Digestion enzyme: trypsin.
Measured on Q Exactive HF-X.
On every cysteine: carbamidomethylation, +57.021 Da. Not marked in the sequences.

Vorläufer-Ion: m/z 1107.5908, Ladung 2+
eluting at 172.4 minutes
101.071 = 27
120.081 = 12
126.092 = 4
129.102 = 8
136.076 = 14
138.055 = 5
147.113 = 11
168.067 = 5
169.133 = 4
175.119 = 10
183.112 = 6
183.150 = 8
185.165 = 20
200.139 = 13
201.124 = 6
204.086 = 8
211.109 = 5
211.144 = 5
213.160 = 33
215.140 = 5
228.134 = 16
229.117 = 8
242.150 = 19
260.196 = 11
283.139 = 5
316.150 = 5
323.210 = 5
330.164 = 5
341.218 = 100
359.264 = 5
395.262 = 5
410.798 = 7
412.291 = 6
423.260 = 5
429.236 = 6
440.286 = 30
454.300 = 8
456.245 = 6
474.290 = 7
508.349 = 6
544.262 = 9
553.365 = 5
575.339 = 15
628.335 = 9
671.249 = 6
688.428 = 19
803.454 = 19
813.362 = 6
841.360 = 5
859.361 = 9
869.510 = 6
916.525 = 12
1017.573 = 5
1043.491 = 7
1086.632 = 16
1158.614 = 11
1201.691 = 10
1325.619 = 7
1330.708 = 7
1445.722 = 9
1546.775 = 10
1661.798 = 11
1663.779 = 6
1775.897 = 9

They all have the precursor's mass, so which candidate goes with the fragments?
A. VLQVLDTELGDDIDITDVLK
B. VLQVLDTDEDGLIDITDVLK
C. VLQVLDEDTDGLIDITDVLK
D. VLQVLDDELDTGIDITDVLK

B, namely VLQVLDTDEDGLIDITDVLK.

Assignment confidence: very high, 99%
Interpreted peaks: immonium Q (101.071), y1-H2O (129.102), y1 (147.113), a2 (185.165), internal-QV-CO (200.139), internal-LD-CO (201.124), b2 (213.160), internal-IT (215.140), internal-QV (228.134), internal-LD (229.117), internal-LQ (242.150), y2 (260.196), internal-TDV (316.150), b3-H2O (323.210), internal-LDT (330.164), b3 (341.218), y3 (359.264), a4 (412.291), b4-NH3 (423.260), internal-VLDT (429.236), b4 (440.286), internal-LQVL (454.300), internal-QVLD (456.245), y4 (474.290), b5 (553.365), y5 (575.339), y6 (688.428), y7 (803.454), y8 (916.525), y10 (1086.632), y11 (1201.691), y12 (1330.708), y13 (1445.722), y14 (1546.775), y15 (1661.798)